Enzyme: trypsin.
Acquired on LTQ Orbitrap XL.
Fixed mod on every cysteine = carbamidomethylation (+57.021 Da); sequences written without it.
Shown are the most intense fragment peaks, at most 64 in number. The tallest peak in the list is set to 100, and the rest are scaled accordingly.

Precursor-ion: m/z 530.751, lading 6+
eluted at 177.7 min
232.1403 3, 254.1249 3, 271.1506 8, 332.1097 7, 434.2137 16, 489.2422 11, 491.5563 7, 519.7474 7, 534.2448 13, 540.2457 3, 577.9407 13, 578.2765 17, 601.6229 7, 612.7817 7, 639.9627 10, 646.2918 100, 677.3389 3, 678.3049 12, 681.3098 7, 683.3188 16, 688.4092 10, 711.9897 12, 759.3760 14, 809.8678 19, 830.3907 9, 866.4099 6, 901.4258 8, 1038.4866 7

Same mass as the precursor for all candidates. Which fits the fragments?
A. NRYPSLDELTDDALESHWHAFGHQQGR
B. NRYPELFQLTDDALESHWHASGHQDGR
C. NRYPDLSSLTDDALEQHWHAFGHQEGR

NRYPDLSSLTDDALEQHWHAFGHQEGR, choice C.

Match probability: 99%
Peak identities: y2 at 232.1403, b2-NH3 at 254.1249, b2 at 271.1506, TDD internal at 332.1097, b3 at 434.2137, y4 at 489.2422, y9^2 at 519.7474, y13^3 at 540.2457, y14^3 at 577.9407, y14^3 iso1 at 578.2765, y15^3 at 601.6229, y10^2 at 612.7817, y16^3 at 639.9627, b5 at 646.2918, y17^3 at 678.3049, y11^2 at 681.3098, y6 at 683.3188, y18^3 at 711.9897, b6 at 759.3760, y13^2 at 809.8678, y7 at 830.3907, y14^2 at 866.4099, y8 at 901.4258, y9 at 1038.4866